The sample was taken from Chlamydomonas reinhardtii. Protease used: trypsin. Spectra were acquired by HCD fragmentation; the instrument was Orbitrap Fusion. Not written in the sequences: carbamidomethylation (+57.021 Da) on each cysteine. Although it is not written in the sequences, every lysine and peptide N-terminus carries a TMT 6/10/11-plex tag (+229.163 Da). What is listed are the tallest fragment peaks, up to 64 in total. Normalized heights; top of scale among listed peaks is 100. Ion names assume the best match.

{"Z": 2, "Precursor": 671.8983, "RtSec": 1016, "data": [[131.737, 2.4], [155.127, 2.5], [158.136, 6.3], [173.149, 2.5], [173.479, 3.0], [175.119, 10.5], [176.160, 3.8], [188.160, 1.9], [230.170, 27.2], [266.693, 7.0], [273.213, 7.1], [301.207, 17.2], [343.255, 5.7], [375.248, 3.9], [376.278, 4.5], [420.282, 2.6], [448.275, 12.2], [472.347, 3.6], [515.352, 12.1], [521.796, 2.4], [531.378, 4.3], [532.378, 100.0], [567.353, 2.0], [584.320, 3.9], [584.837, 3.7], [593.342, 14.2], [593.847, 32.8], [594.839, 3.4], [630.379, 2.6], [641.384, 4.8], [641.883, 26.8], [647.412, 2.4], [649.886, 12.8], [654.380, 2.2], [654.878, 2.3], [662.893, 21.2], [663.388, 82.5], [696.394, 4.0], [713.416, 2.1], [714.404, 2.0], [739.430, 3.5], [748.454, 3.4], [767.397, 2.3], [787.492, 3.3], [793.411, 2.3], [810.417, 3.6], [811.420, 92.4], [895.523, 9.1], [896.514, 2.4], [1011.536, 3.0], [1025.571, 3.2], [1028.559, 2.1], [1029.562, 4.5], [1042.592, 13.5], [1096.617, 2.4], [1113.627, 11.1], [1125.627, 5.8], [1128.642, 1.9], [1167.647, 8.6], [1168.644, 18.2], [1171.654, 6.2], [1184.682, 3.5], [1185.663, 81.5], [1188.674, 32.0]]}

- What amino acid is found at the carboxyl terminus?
  Arginine (R)

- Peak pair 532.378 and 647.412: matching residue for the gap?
  Peak-to-peak difference 115.034; matches aspartate (D), residue mass 115.027.

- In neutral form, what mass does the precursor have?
  First m/z − 1.00728, then × 2: 1341.782 Da.

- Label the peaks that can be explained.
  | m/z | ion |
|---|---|
| 175.119 | y1 +R |
| 532.378 | y2 +K |
| 647.412 | y3 +D |
| 748.454 | y4 +T |
| 895.523 | y5 +F |
| 1042.592 | y6 +F |
| 521.796 | y6(2+) |
| 301.207 | b1 +A |
| 448.275 | b2 +F |
| 696.394 | b4 +FT |
| 811.420 | b5 +D |
| 584.837 | b6(2+) +K |
| 515.352 | y2-NH3 |
| 630.379 | y3-NH3 |
| 1025.571 | y6-NH3 |
| 793.411 | b5-H2O |
| 273.213 | a1 |
| 420.282 | a2 |
| 567.353 | a3 |
| 662.893 | parent-H2O(2+) |
| 663.388 | parent-NH3(2+) |
| 230.170 | cleaved tag |

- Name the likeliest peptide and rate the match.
  AFFTDKR
Confidence in the match: 99%
Lower-ranked matches: none close

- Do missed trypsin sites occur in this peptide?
  It contains 1, located after K6.